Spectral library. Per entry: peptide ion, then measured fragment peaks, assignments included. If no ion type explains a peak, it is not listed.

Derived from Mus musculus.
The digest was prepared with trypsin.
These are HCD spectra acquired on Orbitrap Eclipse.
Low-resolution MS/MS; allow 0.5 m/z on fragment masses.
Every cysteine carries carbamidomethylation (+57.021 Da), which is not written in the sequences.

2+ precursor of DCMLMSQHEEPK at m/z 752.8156
244.18   0.536 <y2>
248.01   0.160 <a2>
275.97   0.620 <b2>
407.09   0.835 <b3>
520.27   0.254 <b4>
615.35   0.604 <y10^2>
639.52   0.279 <y5>
744.14   0.135 <prec-H2O^2>
854.32   0.642 <y7>
985.50   1.000 <y8>
986.53   0.226 <y8 13C>
Posterior probability: 95%

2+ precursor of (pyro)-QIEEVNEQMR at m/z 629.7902
197.19   0.184 <a2>
225.23   0.177 <b2>
306.24   0.079 <y2>
354.20   0.336 <b3>
434.27   0.142 <y3>
483.19   0.194 <b4>
621.06   0.476 <prec-H2O^2>
677.37   1.000 <y5>
678.24   0.076 <y5 13C>
776.44   0.562 <y6>
905.52   0.201 <y7>
Posterior probability: 99%